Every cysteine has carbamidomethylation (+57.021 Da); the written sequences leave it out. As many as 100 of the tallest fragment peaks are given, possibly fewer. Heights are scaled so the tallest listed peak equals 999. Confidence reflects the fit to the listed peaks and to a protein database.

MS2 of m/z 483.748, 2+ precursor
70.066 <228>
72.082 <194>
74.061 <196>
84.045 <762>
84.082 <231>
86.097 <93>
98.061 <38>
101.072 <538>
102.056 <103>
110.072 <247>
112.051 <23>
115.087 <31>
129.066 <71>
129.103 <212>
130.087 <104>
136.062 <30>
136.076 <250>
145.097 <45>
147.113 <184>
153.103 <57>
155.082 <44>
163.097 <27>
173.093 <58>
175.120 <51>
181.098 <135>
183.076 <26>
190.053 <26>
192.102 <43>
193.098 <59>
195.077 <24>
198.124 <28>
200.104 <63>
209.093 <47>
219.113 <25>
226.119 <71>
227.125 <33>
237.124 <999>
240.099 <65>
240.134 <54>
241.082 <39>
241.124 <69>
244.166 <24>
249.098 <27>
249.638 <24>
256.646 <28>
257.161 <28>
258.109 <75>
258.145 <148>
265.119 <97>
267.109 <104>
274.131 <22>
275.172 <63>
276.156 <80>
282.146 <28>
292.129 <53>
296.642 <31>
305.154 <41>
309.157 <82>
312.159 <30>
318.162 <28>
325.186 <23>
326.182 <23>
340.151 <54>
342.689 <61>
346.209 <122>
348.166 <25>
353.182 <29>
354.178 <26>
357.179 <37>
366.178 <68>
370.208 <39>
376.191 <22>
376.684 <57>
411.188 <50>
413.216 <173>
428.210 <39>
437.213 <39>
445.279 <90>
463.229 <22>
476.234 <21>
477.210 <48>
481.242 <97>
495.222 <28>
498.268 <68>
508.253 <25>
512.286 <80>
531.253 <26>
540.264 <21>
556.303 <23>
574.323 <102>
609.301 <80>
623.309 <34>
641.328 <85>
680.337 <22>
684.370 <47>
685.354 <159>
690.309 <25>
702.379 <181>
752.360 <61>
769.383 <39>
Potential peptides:
* TYQEVAQK	99%
Calculated mass: 965.4818 Da; Share of listed intensity explained: 55%; Measured neutral mass: 965.481 Da
Marked peaks: y1 = 147.113; y2 = 275.172; y3 = 346.209; y4 = 445.279; y5 = 574.323; y6 = 702.379; b2 = 265.119; y1-18 = 129.103; y1-17 = 130.087; y2-18 = 257.161; y2-17 = 258.145; y6-18 = 684.370; y6-17 = 685.354; y6-18^2 = 342.689; a1 = 74.061; a2 = 237.124; int. QEV = 357.179; imm(V) = 72.082; imm(E-18) = 84.045; imm(K-17) = 84.082; imm(Q) = 101.072; imm(E) = 102.056; imm(Y) = 136.076

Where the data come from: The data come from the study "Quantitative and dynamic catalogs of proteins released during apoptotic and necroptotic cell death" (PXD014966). Organism of origin: Homo sapiens. Sample details: time: 7 h; method: label-free. Cleaved with trypsin. How were the ions fragmented? By HCD.